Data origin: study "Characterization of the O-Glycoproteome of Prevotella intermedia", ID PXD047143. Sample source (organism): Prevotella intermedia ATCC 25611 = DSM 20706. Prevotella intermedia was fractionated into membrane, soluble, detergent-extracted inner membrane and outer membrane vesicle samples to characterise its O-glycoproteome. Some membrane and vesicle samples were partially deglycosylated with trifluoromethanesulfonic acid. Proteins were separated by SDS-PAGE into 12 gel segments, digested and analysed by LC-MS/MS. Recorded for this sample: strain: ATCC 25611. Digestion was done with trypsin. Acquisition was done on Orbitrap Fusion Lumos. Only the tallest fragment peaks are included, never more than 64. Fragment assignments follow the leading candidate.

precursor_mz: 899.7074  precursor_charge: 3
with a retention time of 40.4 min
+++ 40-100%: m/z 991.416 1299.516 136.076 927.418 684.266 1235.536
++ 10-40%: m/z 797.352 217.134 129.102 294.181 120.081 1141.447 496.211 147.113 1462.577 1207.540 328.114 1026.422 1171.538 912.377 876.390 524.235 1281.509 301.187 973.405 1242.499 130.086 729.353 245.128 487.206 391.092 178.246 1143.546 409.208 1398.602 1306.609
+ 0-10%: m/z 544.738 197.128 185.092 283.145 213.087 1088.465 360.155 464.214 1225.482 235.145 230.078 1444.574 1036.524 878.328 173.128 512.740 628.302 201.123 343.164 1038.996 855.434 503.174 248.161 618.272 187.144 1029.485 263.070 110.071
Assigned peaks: y1 +K (147.113), y2 +F (294.181), y3 +D (409.208), y4 +D (524.235), y5 +C(cam) (684.266), y6 +I (797.352), y7 +D (912.377), y8 +N (1026.422), y9 +S(fo) (1141.447), y10 +T (1242.499), y11 +G (1299.516), y12 +Y (1462.577), b5 (628.302), b6 +T (729.353), b7 +M(ox) (876.390), b8 +D (991.416), b8 2+ (496.211), b9 +P (1088.465), b9 2+ (544.738), b10 +F (1235.536), b10 2+ (618.272), b11 +Y (1398.602), y1-H2O (129.102), y1-NH3 (130.086), y11-H2O (1281.509), y12-H2O (1444.574), b8-CH4SO (927.418), b8-H2O (973.405), b8-H2O 2+ (487.206), b10-CH4SO (1171.538), a2 (201.123), a10 (1207.540), internal-DP-CO (185.092), internal-DP (213.087), internal-PF-CO (217.134), internal-S(fo)N (230.078), internal-PF (245.128), internal-M(ox)D (263.070), internal-NDI (343.164), internal-DPF (360.155), internal-C(cam)DD (391.092), immonium F (120.081), immonium Y (136.076)
Top candidate: IDRNETM(ox)DPFYGTS(fo)NDIC(cam)DDFK (fairly high, 90%)
Molecular formula: C113H165N29O44S2
Calculated mass: 2696.1007 Da
Precursor error: -0.1 ppm
Intensity explained: 84%
Bond coverage: 17 of 21
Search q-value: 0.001
Observed mass: 2696.100 Da